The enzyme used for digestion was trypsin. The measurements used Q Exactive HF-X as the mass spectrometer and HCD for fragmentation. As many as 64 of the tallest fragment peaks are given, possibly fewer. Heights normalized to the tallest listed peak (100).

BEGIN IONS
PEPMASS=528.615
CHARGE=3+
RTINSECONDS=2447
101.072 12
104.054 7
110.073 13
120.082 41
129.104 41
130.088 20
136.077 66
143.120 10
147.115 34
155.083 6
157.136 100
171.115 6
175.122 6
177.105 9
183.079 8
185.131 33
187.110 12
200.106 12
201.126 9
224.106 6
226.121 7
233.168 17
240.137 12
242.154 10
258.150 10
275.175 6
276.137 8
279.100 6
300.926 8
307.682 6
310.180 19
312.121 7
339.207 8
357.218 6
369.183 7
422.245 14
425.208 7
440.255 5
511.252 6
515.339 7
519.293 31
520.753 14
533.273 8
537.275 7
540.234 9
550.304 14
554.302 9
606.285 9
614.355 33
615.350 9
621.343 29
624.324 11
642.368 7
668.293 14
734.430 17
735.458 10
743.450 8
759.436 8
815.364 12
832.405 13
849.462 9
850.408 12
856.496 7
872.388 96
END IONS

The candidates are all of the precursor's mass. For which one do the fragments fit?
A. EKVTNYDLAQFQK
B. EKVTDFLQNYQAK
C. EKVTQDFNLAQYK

(A)
Matched b and y ions by option: 10 for A, 3 for B and 4 for C.

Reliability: 99%
Fragment matches: 147.115 [y1], 275.175 [y2], 422.245 [y3], 550.304 [y4], 621.343 [y5], 734.430 [y6], 849.462 [y7], 258.150 [b2], 357.218 [b3], 850.408 [b7], 129.104 [y1-H2O], 130.088 [y1-NH3], 240.137 [b2-H2O], 339.207 [b3-H2O], 440.255 [b4-H2O], 554.302 [b5-H2O], 101.072 [Q immonium], 120.082 [F immonium], 136.077 [Y immonium]
Probably mixed in: ALGFQDDYK, 2+, precursor 528.76. Ions: 185.131 [b2], 242.154 [b3], 310.180 [y2], 425.208 [y3], 540.234 [y4], 668.293 [y5], 815.364 [y6], 872.388 [y7]